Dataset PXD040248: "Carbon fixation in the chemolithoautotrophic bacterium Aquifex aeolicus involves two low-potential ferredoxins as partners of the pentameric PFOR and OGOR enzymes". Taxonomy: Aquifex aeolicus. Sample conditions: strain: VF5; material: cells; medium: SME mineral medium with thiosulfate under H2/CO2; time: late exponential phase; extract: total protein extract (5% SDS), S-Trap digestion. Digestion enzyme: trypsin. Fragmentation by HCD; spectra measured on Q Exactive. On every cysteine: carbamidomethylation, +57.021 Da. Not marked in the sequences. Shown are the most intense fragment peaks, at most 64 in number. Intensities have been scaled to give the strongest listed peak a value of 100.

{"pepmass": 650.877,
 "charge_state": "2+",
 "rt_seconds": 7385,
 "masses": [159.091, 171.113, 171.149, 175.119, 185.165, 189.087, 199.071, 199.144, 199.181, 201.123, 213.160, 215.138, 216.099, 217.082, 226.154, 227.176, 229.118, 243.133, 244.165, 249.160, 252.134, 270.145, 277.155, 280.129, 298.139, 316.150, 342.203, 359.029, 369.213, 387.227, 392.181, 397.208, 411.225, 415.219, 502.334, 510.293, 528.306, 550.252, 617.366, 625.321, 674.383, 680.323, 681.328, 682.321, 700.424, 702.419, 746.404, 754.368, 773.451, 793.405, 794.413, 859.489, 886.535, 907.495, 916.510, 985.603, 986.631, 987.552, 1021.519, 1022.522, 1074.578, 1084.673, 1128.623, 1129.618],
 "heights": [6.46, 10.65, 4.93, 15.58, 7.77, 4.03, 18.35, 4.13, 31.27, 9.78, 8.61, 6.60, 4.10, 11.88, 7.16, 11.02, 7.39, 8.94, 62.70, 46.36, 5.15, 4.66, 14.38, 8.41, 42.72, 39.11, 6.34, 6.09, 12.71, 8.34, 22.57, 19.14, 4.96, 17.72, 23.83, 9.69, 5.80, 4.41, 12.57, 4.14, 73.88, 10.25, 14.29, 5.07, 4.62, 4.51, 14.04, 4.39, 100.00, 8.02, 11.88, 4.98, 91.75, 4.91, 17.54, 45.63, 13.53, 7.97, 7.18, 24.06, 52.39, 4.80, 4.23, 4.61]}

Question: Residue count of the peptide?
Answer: 12 residues.

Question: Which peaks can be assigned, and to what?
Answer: 175.119: y1 +R, 502.334: y4 +TLL, 617.366: y5 +D, 674.383: y6 +G, 773.451: y7 +V, 387.227: y7^2, 886.535: y8 +I, 985.603: y9 +V, 1084.673: y10 +V, 217.082: b2 +ES, 316.150: b3 +V, 415.219: b4 +V, 528.306: b5 +I, 199.071: b2-H2O, 298.139: b3-H2O, 397.208: b4-H2O, 510.293: b5-H2O, 189.087: a2, 171.149: int(VV-CO), 185.165: int(VI-CO), 199.144: int(VV), 199.181: int(LL-CO), 213.160: int(VI), 215.138: int(TL), 227.176: int(LL)

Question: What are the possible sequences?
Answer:
1. ESVVIVGDTLLR, probability 99%
Probable co-eluting peptide: YIDILGTYDPK, charge 2, m/z 649.34; its peaks: 244.165: y2, 277.155: b2, 392.181: b3, 680.323: y6, 793.405: y7, 1021.519: y9